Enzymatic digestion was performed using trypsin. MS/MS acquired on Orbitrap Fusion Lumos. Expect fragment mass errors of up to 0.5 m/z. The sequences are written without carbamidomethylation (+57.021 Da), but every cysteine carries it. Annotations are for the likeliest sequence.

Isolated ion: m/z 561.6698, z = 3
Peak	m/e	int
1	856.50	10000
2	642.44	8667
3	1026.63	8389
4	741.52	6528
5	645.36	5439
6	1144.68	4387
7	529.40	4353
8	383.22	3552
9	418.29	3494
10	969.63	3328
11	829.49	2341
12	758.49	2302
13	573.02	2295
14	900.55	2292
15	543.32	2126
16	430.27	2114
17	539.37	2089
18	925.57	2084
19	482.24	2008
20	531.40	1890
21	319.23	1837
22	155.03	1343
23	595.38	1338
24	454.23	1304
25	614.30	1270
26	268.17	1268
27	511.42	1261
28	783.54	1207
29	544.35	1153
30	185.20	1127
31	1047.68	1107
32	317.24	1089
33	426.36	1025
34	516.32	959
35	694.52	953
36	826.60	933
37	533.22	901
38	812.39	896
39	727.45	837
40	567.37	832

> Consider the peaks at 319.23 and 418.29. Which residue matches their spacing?
The spacing of 99.06 matches valine (V), whose residue mass is 99.07.

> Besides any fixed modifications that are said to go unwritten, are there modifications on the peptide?
No, there is none to report.

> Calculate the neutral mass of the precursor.
A neutral mass of 1681.988 Da follows from (m/z − 1.00728) × 3.

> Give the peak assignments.
y6+ at 645.36, y11+ at 1144.68, b4+ or b8-H2O++ at 383.22, y4+ at 418.29, y8+ at 829.49, y7+ at 758.49, y11++ at 573.02, y9+ at 900.55, b6+ at 539.37, b10+ at 925.57, y5+ at 531.40, y3+ at 319.23, b10-H2O++ at 454.23, b8+ at 783.54, a2+ at 185.20, y10+ at 1047.68

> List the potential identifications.
IVGLGVPFAALNLVGSR
Confidence in the match: very strong
Other possibilities: none

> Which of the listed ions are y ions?
y3, y4, y5, y6, y7, y8, y9, y10 and y11.

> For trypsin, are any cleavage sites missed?
No.